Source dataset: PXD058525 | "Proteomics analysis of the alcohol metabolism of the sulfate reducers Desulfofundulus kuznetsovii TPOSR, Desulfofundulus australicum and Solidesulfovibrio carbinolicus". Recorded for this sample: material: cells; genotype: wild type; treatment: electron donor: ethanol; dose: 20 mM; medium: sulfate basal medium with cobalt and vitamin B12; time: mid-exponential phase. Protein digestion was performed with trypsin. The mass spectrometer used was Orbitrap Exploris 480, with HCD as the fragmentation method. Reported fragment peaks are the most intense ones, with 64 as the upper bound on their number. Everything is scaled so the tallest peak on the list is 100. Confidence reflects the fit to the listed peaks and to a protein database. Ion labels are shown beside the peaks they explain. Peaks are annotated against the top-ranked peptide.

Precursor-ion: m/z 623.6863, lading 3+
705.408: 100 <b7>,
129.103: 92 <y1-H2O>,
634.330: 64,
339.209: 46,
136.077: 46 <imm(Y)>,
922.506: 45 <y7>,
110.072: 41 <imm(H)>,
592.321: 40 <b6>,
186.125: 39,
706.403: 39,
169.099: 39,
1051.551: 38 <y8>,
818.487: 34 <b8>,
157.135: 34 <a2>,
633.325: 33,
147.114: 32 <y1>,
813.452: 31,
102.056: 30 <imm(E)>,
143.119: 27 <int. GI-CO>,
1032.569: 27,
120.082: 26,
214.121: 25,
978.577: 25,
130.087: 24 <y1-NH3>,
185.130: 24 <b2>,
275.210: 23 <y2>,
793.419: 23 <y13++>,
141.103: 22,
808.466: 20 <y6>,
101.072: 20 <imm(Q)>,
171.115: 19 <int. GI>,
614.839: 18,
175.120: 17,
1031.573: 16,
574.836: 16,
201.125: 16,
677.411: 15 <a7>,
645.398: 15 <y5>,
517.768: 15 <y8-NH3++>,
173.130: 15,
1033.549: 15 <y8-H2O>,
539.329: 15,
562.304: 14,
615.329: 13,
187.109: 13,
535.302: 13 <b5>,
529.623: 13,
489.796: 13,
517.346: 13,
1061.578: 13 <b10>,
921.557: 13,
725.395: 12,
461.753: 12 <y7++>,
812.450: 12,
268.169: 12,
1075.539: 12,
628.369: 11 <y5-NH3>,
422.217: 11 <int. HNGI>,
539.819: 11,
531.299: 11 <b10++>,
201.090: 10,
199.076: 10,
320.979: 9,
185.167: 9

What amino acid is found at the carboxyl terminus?
Lysine [K].

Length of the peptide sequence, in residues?
It has 16 residues.

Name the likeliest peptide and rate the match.
ALVHNGIIENYQEIKK - 99%

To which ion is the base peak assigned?
Ion: b7. m/z: 705.408. Corresponds to the first 7 residues (ALVHNGI), charge 1+.

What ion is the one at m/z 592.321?
At m/z 592.321 the ion is b6, which denotes the first 6 residues (ALVHNG), charge 1+.

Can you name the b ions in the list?
b2, b5, b6, b7, b8 and b10.